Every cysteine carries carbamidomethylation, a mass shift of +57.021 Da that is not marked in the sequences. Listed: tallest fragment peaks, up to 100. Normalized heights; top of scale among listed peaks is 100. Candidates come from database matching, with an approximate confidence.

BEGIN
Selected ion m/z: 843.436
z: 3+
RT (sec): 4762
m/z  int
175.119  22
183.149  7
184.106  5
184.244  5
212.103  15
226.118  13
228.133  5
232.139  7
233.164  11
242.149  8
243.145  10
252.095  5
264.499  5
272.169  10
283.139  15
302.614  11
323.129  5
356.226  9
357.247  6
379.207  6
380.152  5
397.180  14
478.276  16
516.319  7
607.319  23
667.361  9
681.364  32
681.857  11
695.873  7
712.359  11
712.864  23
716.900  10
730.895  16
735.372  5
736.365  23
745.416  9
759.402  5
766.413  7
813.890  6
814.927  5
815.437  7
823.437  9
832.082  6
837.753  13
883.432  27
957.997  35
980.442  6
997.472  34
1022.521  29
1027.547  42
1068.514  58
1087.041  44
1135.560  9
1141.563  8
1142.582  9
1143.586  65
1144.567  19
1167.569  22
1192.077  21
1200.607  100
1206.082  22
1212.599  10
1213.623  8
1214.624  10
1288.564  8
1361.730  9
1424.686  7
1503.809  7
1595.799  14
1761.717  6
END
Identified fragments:
- 175.119: y1 +R
- 232.139: y2 +G
- 379.207: y3 +F
- 478.276: y4 +V
- 607.319: y5 +E
- 736.365: y6 +E
- 883.432: y7 +F
- 997.472: y8 +N
- 1068.514: y9 +A
- 1167.569: y10 +V
- 1595.799: y14
- 957.997: y16++ +YR
- 1022.521: y17++ +E
- 1087.041: y18++ +E
- 1143.586: y19++ +L
- 1200.607: y20++ +N
- 243.145: b2 +KN
- 356.226: b3 +L
- 1361.730: b11
- 681.364: b11++
- 730.895: b12++ +V
- 766.413: b13++ +A
- 823.437: b14++ +N
- 980.442: y8-NH3
- 1192.077: y20-NH3++
- 226.118: b2-NH3
- 814.927: b14-NH3++
- 837.753: p-NH3+++
- 228.133: int. NL
Best match: KNLEEYRPALFVANFEEVFGR, almost certain
Modified residues: none
Monoisotopic mass: 2527.2860 Da
Explained intensity: 63%
Cleavages seen: 16 of 20
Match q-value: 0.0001
From protein: Nephrocystin 3-like N-terminal domain-containing protein (ASPBRDRAFT_162737, A0A1L9U5M6)

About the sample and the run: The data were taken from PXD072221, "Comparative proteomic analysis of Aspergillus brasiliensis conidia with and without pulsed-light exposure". Biological source: Aspergillus brasiliensis CBS 101740. Experimental condition: strain: CBS 101740; material: conidia; treatment: untreated control; dose: 0 J/cm2. Digest: trypsin. Data acquired on Q Exactive HF.